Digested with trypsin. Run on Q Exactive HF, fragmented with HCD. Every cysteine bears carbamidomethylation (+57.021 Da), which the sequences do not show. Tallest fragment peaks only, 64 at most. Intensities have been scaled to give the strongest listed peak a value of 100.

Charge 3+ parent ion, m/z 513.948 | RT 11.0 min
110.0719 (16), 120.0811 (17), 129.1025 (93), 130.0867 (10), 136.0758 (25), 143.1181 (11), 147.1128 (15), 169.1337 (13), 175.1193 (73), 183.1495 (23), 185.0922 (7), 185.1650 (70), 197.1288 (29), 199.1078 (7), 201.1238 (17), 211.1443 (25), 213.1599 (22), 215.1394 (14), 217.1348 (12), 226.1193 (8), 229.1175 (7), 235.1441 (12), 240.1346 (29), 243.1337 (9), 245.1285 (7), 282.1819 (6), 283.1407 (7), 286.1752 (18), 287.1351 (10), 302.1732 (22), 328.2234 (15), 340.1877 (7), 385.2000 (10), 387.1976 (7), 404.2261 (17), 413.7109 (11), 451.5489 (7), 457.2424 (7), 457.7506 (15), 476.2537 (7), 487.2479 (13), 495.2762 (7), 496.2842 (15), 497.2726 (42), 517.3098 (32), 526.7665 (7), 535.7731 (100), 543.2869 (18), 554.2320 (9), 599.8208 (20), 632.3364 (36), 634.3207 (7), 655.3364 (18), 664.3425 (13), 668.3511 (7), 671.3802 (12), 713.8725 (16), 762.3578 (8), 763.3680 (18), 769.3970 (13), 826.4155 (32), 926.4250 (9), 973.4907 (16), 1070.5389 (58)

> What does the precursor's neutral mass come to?
1538.822 Da, found by subtracting 1.00728 from the m/z and multiplying the difference by 3.

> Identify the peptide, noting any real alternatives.
IVEKPFGHDLASAR
Est. probability: 99%

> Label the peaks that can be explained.
m/z 110.0719: imm(H)
m/z 120.0811: imm(F)
m/z 175.1193: y1
m/z 185.1650: a2
m/z 201.1238: int(VE-28)
m/z 213.1599: b2
m/z 217.1348: int(PF-28)
m/z 229.1175: int(VE)
m/z 245.1285: int(PF)
m/z 385.2000: y7^2
m/z 387.1976: y4-17
m/z 404.2261: y4
m/z 413.7109: y8^2
m/z 476.2537: y13^3
m/z 487.2479: y9^2
m/z 517.3098: y5
m/z 526.7665: y10-18^2
m/z 535.7731: y10^2
m/z 599.8208: y11^2
m/z 632.3364: y6
m/z 655.3364: y12-18^2
m/z 664.3425: y12^2
m/z 713.8725: y13^2
m/z 769.3970: y7
m/z 826.4155: y8
m/z 973.4907: y9
m/z 1070.5389: y10